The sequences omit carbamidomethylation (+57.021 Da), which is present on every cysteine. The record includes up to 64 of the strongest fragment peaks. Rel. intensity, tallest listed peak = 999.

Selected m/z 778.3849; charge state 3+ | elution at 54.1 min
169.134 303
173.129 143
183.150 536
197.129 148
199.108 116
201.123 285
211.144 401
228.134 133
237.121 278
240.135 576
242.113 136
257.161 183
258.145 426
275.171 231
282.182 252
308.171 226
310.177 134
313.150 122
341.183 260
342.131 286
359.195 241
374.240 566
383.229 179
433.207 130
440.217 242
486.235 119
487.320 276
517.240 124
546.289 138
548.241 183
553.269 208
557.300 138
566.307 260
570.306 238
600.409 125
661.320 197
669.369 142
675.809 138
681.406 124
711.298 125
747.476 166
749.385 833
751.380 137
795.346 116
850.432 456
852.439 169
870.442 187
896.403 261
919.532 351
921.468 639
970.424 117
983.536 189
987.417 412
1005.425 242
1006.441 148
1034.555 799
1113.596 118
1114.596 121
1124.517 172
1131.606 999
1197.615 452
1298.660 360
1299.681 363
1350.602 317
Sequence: VHAVYVSNLPEDITDEEFQK
Probability correct: 0.90
PTMs: none
Formula: C104H157N25O36
Matched intensity: 17%
Bond coverage: 9 of 19
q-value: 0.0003
Observed mass: 2332.133 Da
Peak identities:
- 258.15: y2-NH3
- 1350.60: y11
- 896.40: y7
- 570.31: b5
- 275.17: y2
- 308.17: b3
- 983.54: b9
- 870.44: b8
- 257.16: y2-H2O
- 1124.52: y9
- 852.44: b8-H2O
- 669.37: b6
- 675.81: y11^2
- 795.35: y6
Probable co-eluting peptide: TGTAWGSGDATPVPLATPVNEYK (3+), giving y2 310.18, b5 517.24, y6 749.39, y7 850.43, y8 921.47, b11 1005.43, y9 1034.56, y10 1131.61

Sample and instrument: Cleavage enzyme: trypsin. Frag. method: HCD.